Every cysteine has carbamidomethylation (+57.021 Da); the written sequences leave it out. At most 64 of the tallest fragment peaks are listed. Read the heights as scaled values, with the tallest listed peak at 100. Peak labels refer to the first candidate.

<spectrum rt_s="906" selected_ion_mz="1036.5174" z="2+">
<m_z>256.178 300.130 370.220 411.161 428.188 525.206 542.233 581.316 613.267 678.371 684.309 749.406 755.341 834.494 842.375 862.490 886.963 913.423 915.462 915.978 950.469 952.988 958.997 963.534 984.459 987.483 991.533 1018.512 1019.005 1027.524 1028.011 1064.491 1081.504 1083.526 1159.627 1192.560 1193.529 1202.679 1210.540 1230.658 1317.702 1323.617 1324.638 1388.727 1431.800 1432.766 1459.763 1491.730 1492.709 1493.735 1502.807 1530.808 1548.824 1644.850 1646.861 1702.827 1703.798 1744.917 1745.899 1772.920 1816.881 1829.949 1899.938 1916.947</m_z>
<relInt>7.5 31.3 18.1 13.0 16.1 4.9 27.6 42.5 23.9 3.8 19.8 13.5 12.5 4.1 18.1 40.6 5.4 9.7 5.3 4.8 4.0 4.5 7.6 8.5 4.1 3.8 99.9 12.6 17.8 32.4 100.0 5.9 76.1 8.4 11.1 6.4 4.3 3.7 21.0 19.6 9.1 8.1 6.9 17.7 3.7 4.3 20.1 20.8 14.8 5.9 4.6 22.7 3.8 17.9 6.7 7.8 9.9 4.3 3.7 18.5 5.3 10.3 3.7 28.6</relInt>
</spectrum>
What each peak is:
m/z 300.130: y3
m/z 428.188: y4
m/z 542.233: y5
m/z 613.267: y6
m/z 684.309: y7
m/z 755.341: y8
m/z 842.375: y9
m/z 913.423: y10
m/z 984.459: y11
m/z 1081.504: y12
m/z 1210.540: y13
m/z 1323.617: y14
m/z 1491.730: y16
m/z 1702.827: y18
m/z 1816.881: y19
m/z 256.178: b2
m/z 370.220: b3
m/z 581.316: b5
m/z 678.371: b6
m/z 749.406: b7
m/z 862.490: b8
m/z 991.533: b9
m/z 1159.627: b11
m/z 1230.658: b12
m/z 1317.702: b13
m/z 1388.727: b14
m/z 1459.763: b15
m/z 1530.808: b16
m/z 1644.850: b17
m/z 1772.920: b18
m/z 886.963: b18++
m/z 1829.949: b19
m/z 915.462: b19++
m/z 1916.947: b20
m/z 958.997: b20++
m/z 411.161: y4-NH3
m/z 525.206: y5-NH3
m/z 1064.491: y12-NH3
m/z 1193.529: y13-NH3
m/z 1899.938: b20-NH3
m/z 950.469: b20-NH3++
m/z 834.494: a8
m/z 963.534: a9
m/z 1502.807: a16
m/z 1744.917: a18
m/z 1027.524: parent-H2O++
m/z 1028.011: parent-NH3++
Likeliest peptide: VRNPNPALEPAASAAANQGSH (confident, 99%)
Formula: C86H138N30O30
Theoretical neutral mass: 2071.0195 Da
Precursor mass error: +0.4 ppm
Explained intensity: 88%
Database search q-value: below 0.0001
Species: Myxococcus xanthus

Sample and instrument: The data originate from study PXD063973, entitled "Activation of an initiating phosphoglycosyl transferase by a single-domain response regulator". Source organism: Myxococcus xanthus DK 1622. Sample conditions: strain: DK1622 background; material: cells. The peptides result from digestion with trypsin. Acquisition details: instrument Orbitrap Exploris 480, fragmentation HCD.